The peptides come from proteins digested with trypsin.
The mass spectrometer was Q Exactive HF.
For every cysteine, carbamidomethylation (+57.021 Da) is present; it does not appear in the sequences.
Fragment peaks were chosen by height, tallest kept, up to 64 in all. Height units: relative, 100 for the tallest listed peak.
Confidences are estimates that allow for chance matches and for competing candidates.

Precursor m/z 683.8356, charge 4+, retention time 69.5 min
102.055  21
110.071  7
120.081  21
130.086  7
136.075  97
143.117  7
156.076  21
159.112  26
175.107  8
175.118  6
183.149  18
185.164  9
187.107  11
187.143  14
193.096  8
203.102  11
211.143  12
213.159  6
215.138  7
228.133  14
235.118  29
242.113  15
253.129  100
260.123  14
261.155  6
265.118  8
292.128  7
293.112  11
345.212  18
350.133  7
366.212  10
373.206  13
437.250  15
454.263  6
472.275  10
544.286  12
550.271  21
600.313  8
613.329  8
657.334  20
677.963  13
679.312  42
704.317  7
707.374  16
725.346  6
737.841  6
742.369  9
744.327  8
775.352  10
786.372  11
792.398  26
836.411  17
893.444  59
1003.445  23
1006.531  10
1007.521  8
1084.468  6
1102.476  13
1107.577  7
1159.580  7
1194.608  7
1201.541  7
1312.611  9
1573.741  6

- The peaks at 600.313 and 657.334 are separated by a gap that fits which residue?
  Subtraction gives 57.021, which matches the residue mass of glycine (G) (57.021).

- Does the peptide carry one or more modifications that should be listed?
  The answer is no.

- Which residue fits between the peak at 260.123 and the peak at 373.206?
  The distance between the peaks is 113.083, which fits the residue mass of leucine or isoleucine (L/I), 113.084.

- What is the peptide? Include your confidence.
  1. TTGIVFDSGDGVSHTVPIYEGYALPH 99%

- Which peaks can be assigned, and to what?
  156.076 [y1], 253.129 [y2], 366.212 [y3], 437.250 [y4], 600.313 [y5], 657.334 [y6], 786.372 [y7], 1159.580 [y10], 792.398 [y14^2], 203.102 [b2], 260.123 [b3], 373.206 [b4], 472.275 [b5], 737.841 [b15^2], 1573.741 [b16], 235.118 [y2-18], 242.113 [b3-18], 454.263 [b5-18], 175.107 [a2], 345.212 [a4], 159.112 [internal-VS-28], 183.149 [internal-PI-28], 185.164 [internal-IV-28], 187.107 [internal-VS], 211.143 [internal-PI], 213.159 [internal-IV], 265.118 [internal-YE-28], 292.128 [internal-GYA], 293.112 [internal-YE], 350.133 [internal-FDS], 102.055 [immonium E], 110.071 [immonium H], 120.081 [immonium F], 136.075 [immonium Y]